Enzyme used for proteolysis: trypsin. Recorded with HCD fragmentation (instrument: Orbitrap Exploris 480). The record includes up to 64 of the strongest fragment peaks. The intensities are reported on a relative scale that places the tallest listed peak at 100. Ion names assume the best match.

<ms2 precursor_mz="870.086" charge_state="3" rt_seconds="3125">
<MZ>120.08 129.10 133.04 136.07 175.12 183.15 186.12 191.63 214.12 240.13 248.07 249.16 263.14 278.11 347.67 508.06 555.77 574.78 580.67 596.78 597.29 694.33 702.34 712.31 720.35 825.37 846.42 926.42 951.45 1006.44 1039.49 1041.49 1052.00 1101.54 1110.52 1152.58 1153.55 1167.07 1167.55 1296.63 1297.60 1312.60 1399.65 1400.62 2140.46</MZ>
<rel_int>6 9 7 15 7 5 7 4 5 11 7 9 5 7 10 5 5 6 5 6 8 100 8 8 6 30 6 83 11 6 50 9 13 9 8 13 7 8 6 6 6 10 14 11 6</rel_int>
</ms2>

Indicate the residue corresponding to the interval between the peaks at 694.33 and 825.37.
The gap equals 131.04 and corresponds to methionine (M), which has a residue mass of 131.04.

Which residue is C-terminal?
The residue is arginine (R).

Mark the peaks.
{"y1 +R": 175.12, "y4 +QYM": 597.29, "y5 +P": 694.33, "y5(2+)": 347.67, "y6 +M": 825.37, "y7 +T": 926.42, "y8 +L": 1039.49, "y9 +I": 1152.58, "y10 +C[Carbamidomethyl]": 1312.60, "y11 +S": 1399.65, "b9": 1110.52, "b9(2+)": 555.77, "b11 +VS": 1296.63, "y19-NH3(2+)": 1167.55, "b2-H2O": 240.13, "b6-NH3": 702.34, "b10-NH3(2+)": 596.78, "internal-NV-CO": 186.12, "internal-NV": 214.12, "internal-SC[Carbamidomethyl]": 248.07, "internal-NY": 278.11, "imm F": 120.08, "imm C(cam)": 133.04, "imm Y": 136.07}

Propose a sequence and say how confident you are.
#1 EKNSFLNYNVSC[Carbamidomethyl]ILTMPQYMR: 99%

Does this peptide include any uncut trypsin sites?
Count: 1. Location: after K2.